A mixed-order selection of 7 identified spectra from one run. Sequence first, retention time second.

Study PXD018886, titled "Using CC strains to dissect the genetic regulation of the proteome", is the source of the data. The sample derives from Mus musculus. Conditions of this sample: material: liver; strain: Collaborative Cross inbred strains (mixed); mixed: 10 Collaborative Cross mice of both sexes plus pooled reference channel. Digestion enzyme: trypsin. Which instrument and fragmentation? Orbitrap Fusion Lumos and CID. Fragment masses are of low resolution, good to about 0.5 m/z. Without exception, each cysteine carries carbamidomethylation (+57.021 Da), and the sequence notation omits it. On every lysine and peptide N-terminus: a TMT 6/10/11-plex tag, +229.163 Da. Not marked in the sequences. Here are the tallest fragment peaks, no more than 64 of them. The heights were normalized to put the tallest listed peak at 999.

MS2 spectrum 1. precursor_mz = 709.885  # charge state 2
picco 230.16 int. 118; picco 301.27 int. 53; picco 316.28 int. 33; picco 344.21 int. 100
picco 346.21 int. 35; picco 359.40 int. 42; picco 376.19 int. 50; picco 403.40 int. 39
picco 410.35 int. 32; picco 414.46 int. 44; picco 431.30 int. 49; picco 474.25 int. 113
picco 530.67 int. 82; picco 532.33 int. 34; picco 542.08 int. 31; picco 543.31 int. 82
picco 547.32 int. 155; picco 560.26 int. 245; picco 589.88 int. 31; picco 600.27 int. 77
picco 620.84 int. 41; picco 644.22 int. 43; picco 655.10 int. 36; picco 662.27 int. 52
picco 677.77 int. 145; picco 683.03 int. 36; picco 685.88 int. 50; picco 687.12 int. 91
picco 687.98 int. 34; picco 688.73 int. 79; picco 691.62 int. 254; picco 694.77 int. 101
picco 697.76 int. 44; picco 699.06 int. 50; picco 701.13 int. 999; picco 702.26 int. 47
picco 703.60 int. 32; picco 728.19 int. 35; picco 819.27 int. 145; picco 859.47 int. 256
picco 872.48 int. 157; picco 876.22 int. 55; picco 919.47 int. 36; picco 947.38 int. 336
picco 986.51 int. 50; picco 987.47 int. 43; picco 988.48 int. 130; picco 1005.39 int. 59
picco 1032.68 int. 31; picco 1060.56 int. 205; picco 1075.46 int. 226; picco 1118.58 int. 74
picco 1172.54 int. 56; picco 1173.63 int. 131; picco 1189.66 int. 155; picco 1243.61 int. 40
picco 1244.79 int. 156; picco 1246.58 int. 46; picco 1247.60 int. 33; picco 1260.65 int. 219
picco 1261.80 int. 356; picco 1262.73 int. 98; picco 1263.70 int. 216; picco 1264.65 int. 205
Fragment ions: y5+ 600.27; y7+ 859.47; y8+ 988.48; y9+ 1075.46; b1+ 344.21; b2+ 431.30; b3+ 560.26; b5+ 819.27; b6+ 947.38; b7+ 1060.56; b8+ 1173.63; b3-NH3+ 543.31; a1+ 316.28; a3+ 532.33; a6+ 919.47; precursor-H2O++ 701.13
Sequence: NSEMQQILAR
Probability: 99%
Alternative assignments: -
Elution time: 26.5 minutes

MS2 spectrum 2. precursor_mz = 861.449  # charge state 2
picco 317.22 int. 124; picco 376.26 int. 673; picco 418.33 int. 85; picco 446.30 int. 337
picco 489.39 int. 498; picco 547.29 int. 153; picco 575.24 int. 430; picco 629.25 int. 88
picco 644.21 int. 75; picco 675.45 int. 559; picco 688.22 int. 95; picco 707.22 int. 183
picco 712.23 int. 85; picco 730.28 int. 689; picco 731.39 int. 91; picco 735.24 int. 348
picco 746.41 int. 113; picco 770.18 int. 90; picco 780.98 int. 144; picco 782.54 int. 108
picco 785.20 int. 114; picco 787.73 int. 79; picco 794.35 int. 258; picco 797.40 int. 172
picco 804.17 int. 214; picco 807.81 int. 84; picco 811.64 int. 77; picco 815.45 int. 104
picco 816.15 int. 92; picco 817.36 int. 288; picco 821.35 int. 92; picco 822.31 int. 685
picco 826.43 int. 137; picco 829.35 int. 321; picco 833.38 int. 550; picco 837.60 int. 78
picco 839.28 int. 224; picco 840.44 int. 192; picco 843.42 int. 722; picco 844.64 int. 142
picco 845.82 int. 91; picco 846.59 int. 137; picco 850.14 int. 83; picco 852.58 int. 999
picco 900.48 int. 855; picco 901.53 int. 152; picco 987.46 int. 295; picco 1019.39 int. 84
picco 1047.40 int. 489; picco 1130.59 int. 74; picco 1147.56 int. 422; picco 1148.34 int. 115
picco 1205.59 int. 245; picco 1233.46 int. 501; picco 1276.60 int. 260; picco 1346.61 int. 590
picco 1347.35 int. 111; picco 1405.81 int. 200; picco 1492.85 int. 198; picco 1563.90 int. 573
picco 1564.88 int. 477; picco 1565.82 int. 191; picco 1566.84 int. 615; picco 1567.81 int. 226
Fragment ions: y1+ 376.26; y2+ 489.39; y3+ 675.45; y5+ 900.48; y6+ 987.46; y7+ 1147.56; y8+ 1276.60; b1+ 317.22; b2+ 446.30; b3+ 575.24; b4+ 735.24; b5+ 822.31; b7+ 1047.40; b8+ 1233.46; b9+ 1346.61; y7-NH3+ 1130.59; a2+ 418.33; a3+ 547.29; a4+ 707.22; a5+ 794.35; a7+ 1019.39; precursor-H2O++ 852.58; y5+ M+1 901.53
Sequence: SEECSPQWLK
Probability: 99%
Alternative assignments: -
Elution time: 30.8 minutes

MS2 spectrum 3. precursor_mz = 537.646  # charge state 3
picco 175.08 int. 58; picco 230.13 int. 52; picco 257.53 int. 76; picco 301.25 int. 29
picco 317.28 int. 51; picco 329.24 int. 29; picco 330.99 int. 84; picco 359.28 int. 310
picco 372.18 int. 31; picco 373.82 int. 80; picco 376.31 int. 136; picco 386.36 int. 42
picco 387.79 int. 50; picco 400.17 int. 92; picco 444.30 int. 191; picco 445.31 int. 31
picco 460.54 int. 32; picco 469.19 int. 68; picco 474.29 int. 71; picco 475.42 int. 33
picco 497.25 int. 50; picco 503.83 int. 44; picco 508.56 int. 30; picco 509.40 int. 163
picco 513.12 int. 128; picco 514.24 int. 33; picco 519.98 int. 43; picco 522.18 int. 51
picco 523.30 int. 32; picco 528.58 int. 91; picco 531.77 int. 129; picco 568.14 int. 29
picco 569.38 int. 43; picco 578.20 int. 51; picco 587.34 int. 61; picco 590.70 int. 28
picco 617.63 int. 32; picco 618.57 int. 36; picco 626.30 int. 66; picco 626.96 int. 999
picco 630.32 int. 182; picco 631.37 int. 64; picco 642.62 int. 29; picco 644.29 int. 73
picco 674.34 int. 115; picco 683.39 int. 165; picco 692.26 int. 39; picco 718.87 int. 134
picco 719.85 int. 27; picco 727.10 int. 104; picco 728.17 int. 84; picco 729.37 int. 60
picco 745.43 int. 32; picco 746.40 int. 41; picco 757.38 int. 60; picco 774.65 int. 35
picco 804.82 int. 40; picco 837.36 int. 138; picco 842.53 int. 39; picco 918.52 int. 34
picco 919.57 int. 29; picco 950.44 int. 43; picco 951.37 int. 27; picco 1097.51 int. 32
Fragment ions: y1+ 175.08; y3+ 359.28; y4+ 474.29; y5+ 587.34; y6+ 674.34; y7+ 837.36; y8+ 950.44; y9+ 1097.51; b1+ 386.36; b4++ 387.79; b6++ 513.12; b8++ 626.96; b9++ 683.39; b10++ 718.87; b2-NH3+ 497.25; precursor-H2O+++ 531.77; y8+ M+1 951.37
Sequence: RQFIYSLDLAR
Probability: 99%
Alternative assignments: -
Elution time: 51.3 minutes

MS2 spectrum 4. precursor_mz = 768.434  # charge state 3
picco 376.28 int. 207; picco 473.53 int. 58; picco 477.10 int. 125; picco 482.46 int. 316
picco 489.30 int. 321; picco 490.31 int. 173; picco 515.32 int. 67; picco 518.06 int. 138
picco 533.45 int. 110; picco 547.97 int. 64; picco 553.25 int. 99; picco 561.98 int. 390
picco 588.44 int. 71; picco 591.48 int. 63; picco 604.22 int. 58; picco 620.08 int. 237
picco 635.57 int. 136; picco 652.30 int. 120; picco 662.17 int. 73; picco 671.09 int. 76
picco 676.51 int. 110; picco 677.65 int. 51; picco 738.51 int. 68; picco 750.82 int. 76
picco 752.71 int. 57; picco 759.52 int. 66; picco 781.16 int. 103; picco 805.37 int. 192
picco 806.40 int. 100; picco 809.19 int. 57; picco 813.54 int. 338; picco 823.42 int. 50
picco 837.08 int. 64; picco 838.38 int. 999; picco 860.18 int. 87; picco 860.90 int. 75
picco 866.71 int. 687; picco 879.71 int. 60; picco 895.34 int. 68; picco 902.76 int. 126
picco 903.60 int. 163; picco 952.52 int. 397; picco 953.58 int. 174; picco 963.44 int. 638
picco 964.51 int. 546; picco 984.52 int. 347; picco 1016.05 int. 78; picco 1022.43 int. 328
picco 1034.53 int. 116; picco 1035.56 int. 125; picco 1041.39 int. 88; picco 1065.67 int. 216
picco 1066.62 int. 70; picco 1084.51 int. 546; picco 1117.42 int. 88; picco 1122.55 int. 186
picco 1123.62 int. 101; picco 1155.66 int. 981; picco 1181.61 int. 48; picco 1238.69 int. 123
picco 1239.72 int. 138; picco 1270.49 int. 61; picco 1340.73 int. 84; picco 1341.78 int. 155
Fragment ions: y4+ 515.32; y5+ 652.30; y7+ 866.71; y8+ 963.44; y8++ 482.46; y9+ 1034.53; y9++ 518.06; y10+ 1181.61; y10++ 591.48; y11+ 1238.69; y11++ 620.08; y12++ 676.51; b3+ 604.22; b6+ 805.37; b7+ 952.52; b8+ 1065.67; b8++ 533.45; b9+ 1122.55; b9++ 561.98; b10++ 635.57; b11+ 1340.73; b11++ 671.09; b6+ M+1 806.40; b7+ M+1 953.58; b8+ M+1 1066.62; b9+ M+1 1123.62
Sequence: FLNSGGFIGFAPTIHQIVR
Probability: 99%
Alternative assignments: -
Elution time: 130.6 minutes

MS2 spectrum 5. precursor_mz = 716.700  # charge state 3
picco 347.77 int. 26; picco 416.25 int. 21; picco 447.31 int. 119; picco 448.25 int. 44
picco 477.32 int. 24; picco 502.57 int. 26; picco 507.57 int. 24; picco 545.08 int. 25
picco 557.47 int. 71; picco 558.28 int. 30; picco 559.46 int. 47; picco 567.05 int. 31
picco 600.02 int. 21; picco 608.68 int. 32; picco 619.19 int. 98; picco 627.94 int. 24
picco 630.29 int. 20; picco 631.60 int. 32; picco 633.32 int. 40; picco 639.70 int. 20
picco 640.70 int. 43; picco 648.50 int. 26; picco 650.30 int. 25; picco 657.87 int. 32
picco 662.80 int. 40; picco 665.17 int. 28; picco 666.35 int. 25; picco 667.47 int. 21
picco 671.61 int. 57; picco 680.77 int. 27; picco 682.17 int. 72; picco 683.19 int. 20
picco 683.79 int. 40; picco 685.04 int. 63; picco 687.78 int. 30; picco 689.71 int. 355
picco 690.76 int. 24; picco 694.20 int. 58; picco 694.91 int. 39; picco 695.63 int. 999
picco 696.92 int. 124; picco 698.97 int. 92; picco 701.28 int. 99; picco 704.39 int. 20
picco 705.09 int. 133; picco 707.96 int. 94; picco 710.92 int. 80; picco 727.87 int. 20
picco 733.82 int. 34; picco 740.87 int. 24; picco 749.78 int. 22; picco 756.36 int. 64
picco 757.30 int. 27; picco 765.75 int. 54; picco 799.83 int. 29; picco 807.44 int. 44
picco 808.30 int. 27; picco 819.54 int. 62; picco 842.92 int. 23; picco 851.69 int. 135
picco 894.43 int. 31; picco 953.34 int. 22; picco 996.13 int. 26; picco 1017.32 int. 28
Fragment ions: y4+ 447.31; y6+ 619.19; y7+ 756.36; b3+ 557.47; b5+ 807.44; b6+ 894.43; b10++ 696.92; b13++ 851.69; y4+ M+1 448.25; b3+ M+1 558.28; y7+ M+1 757.30; b5+ M+1 808.30
Sequence: DLVHLSHTM(+15.99)LHGDGTNR
Probability: 99%
Alternative assignments: -
Elution time: 15.8 minutes

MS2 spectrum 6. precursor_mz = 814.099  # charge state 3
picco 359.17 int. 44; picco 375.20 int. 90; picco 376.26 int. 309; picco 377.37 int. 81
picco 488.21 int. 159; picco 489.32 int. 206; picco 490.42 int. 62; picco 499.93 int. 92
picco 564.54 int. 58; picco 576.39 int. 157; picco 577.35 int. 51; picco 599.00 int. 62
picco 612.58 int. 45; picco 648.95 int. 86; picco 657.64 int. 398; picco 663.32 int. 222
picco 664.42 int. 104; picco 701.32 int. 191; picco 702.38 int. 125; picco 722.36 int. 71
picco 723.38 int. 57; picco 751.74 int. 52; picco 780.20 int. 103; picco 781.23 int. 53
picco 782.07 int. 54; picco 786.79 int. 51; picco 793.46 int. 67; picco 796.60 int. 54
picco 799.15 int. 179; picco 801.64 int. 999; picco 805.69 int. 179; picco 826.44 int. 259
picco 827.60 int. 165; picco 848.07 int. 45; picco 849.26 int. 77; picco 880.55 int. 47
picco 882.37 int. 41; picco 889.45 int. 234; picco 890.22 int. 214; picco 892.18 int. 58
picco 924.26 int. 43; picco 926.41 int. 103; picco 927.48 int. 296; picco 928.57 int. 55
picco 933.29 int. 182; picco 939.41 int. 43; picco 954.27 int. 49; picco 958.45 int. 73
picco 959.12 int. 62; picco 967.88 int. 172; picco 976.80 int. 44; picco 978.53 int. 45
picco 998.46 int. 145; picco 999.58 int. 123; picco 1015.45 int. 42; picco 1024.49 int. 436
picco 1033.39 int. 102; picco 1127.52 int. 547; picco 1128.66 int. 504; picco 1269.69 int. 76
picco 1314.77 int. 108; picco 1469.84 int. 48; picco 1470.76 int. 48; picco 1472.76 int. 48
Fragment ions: y1+ 376.26; y2+ 489.32; y3+ 576.39; y4+ 663.32; y5+ 826.44; y6+ 939.41; y9++ 657.64; y10++ 722.36; b5+ 723.38; b7+ 927.48; b8+ 998.46; b8++ 499.93; b9+ 1127.52; b14++ 889.45; b15++ 933.29; b17++ 1033.39; y1-NH3+ 359.17; b13-H2O++ 799.15; b14-H2O++ 880.55; b17-H2O++ 1024.49; y1+ M+1 377.37; y2+ M+1 490.42; y3+ M+1 577.35; y4+ M+1 664.42; y5+ M+1 827.60; b7+ M+1 928.57
Sequence: TATGYGFAEPYNLYSSLK
Probability: 99%
Alternative assignments: -
Elution time: 106.6 minutes

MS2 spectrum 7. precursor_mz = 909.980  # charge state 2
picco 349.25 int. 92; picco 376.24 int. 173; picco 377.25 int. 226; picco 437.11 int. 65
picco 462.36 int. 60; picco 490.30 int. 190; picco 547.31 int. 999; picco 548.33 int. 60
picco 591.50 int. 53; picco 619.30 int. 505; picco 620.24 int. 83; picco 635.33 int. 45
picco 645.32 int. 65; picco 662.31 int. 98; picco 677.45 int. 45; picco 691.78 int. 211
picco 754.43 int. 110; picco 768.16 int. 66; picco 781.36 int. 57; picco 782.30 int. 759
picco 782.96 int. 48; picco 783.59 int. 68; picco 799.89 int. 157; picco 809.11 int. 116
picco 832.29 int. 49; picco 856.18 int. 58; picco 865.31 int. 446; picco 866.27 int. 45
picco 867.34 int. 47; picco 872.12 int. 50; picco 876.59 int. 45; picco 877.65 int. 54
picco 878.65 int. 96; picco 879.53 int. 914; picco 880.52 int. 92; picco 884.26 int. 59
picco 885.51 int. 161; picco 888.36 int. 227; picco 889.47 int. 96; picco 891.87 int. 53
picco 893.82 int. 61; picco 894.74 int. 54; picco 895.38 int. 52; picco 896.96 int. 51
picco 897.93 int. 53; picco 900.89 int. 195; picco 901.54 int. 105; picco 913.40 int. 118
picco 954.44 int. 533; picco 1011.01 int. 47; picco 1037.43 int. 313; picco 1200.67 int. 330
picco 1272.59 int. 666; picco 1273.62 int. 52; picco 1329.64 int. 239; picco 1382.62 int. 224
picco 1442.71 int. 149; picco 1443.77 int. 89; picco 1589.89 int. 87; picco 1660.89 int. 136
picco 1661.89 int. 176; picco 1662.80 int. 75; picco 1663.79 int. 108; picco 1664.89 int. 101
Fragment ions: y1+ 376.24; y3+ 547.31; y4+ 662.31; y7+ 1037.43; y8+ 1200.67; y10+ 1442.71; b1+ 377.25; b3+ 619.30; b4+ 782.30; b5+ 913.40; b8+ 1272.59; y4-NH3+ 645.32; y6-H2O+ 888.36; b5-H2O+ 895.38; a1+ 349.25; a2+ 462.36; a4+ 754.43; y2+ or b2+ 490.30; y9+ or b9+ 1329.64; precursor-H2O++ 900.89; y3+ M+1 548.33; b3+ M+1 620.24; b8+ M+1 1273.62; y10+ M+1 1443.77
Sequence: FIEYMPFDGNK
Probability: 99%
Alternative assignments: -
Elution time: 102.7 minutes